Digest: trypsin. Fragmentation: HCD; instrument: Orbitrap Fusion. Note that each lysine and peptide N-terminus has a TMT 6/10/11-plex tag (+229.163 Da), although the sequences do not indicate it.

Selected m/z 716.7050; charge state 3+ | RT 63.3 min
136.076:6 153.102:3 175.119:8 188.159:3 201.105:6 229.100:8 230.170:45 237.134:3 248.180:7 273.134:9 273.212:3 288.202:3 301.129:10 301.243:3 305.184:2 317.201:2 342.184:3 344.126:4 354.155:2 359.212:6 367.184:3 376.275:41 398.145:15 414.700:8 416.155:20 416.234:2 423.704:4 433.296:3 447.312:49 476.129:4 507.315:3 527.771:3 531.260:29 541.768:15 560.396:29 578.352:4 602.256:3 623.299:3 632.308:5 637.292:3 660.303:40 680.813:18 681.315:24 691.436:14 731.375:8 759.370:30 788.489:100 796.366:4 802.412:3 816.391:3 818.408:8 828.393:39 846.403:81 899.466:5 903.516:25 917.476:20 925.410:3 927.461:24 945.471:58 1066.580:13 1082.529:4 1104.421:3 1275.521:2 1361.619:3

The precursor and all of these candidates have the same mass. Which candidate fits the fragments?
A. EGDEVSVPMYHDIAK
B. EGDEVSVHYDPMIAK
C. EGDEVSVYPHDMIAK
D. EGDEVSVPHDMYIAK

Choice B, EGDEVSVHYDPMIAK. Match counts for b and y ions: 10 for A, 18 for B, 11 for C and 10 for D.

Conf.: 0.99
Fragment ions:
376.275,y1 +K
447.312,y2 +A
560.396,y3 +I
691.436,y4 +M
788.489,y5 +P
903.516,y6 +D
1066.580,y7 +Y
359.212,b1 +E
416.234,b2 +G
531.260,b3 +D
660.303,b4 +E
759.370,b5 +V
846.403,b6 +S
945.471,b7 +V
1082.529,b8 +H
541.768,b8++
623.299,b9++ +Y
680.813,b10++ +D
828.393,b6-H2O
927.461,b7-H2O
632.308,a4
731.375,a5
818.408,a6
917.476,a7
201.105,int. PM-CO
229.100,int. PM
237.134,int. VH
273.134,int. HY-CO
301.129,int. HY
342.184,int. PMI
344.126,int. DPM
416.155,int. HYD
136.076,imm(Y)
230.170,cleaved tag
681.315,b10++ 13C